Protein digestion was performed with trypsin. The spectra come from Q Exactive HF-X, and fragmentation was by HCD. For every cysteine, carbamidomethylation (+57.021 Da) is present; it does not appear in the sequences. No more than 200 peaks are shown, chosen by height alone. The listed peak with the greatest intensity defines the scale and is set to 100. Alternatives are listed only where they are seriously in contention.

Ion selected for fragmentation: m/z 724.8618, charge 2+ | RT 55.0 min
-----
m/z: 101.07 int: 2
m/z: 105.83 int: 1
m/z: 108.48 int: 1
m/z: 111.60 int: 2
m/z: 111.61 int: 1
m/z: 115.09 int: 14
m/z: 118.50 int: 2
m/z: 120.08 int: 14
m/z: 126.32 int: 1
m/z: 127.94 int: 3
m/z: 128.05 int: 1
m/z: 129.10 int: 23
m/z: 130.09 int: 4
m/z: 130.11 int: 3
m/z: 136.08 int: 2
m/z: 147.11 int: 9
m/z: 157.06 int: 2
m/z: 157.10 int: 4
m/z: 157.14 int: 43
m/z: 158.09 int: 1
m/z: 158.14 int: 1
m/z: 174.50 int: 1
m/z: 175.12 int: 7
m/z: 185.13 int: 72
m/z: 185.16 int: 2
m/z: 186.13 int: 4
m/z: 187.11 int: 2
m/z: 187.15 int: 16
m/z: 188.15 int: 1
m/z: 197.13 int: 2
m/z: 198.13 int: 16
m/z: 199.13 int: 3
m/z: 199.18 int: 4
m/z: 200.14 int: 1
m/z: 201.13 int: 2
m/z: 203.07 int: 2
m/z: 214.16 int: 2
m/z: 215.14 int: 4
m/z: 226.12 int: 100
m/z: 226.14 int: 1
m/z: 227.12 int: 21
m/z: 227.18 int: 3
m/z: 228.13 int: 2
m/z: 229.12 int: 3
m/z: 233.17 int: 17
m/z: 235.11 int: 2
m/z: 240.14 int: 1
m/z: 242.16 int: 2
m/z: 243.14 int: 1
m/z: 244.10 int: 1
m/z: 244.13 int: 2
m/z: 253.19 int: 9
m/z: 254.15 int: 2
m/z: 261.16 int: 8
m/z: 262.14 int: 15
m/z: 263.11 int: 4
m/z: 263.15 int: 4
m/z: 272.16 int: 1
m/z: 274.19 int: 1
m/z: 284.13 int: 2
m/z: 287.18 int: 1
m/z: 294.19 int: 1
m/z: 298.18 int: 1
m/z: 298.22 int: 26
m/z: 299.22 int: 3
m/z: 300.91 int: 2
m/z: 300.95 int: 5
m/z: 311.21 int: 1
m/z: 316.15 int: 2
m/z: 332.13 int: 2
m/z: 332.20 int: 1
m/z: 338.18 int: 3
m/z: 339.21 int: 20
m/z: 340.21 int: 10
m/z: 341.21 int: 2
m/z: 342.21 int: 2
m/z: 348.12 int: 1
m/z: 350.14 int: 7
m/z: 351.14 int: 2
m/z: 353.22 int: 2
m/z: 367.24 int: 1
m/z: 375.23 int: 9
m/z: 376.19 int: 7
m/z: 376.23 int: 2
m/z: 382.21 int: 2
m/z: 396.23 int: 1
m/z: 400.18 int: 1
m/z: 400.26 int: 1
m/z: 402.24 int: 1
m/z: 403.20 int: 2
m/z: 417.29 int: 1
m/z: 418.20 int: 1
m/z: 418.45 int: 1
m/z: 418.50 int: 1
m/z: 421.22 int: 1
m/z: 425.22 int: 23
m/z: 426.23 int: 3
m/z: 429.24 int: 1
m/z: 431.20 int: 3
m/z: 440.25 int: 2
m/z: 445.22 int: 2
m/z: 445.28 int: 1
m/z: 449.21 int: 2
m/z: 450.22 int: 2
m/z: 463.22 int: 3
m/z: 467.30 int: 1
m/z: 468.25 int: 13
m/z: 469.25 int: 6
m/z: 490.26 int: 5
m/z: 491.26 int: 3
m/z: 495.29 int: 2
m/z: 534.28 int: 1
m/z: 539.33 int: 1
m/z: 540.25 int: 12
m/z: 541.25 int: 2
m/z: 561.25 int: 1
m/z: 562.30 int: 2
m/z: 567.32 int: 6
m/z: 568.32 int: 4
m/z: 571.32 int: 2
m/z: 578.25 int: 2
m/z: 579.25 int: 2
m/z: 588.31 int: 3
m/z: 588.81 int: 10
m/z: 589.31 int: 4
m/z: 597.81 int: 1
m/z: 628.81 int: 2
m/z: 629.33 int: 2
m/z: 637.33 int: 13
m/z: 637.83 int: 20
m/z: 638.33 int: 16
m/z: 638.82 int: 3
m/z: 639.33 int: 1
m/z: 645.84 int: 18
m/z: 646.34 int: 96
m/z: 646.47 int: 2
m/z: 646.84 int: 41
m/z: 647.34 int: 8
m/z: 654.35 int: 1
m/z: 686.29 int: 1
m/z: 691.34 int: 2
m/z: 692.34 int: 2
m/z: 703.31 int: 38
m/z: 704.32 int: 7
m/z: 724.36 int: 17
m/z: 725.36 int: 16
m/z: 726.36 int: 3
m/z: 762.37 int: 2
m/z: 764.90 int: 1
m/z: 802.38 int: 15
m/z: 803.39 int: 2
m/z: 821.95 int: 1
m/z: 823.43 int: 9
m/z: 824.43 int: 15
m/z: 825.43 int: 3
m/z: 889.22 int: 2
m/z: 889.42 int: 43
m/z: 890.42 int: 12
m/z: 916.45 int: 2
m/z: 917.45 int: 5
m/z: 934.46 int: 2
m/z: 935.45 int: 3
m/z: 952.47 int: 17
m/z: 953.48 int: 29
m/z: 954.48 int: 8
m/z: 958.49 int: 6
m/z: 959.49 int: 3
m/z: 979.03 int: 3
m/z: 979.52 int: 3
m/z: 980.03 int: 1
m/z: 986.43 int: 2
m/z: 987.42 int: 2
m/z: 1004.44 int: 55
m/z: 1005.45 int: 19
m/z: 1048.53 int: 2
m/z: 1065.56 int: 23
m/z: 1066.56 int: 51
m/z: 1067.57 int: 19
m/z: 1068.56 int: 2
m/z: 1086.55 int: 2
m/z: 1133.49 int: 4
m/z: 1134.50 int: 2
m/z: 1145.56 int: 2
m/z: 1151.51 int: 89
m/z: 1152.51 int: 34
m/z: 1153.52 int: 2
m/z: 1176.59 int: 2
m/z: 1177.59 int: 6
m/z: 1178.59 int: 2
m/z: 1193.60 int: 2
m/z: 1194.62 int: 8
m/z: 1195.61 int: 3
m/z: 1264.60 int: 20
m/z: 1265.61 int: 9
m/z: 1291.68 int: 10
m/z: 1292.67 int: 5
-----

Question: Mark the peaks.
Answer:
- 175.12: y1
- 338.18: y2
- 425.22: y3
- 540.25: y4
- 703.31: y5
- 802.38: y6
- 889.42: y7
- 1004.44: y8
- 1151.51: y9
- 1264.60: y10
- 185.13: b2
- 298.22: b3
- 445.28: b4
- 158.09: y1-NH3
- 686.29: y5-NH3
- 986.43: y8-H2O
- 987.42: y8-NH3
- 1133.49: y9-H2O
- 629.33: b6-H2O
- 157.14: a2
- 417.29: a4
- 332.13: int. FDS-H2O
- 350.14: int. FDS
- 376.19: int. IFD
- 449.21: int. FDSV
- 463.22: int. IFDS
- 120.08: imm F
- 136.08: imm Y
- 158.14: a2 isotope
- 186.13: b2 isotope
- 299.22: b3 isotope
- 351.14: int. FDS isotope
- 426.23: y3 isotope
- 541.25: y4 isotope
- 704.32: y5 isotope
- 803.39: y6 isotope
- 890.42: y7 isotope
- 1005.45: y8 isotope
- 1134.50: y9-H2O isotope
- 1152.51: y9 isotope
- 1153.52: y9 2nd isotope
- 1265.61: y10 isotope

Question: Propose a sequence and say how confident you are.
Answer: ALIFDSVYDSYR - high, 90%
Likely also present: GVPQIEVSFDIDK [z=2] - y1 147.11, b2 157.10, b3 254.15, y2 262.14, y3 375.23, b4 382.21, y4 490.26, y5 637.33, y6 724.36, y7 823.43, y8 952.47, y9 1065.56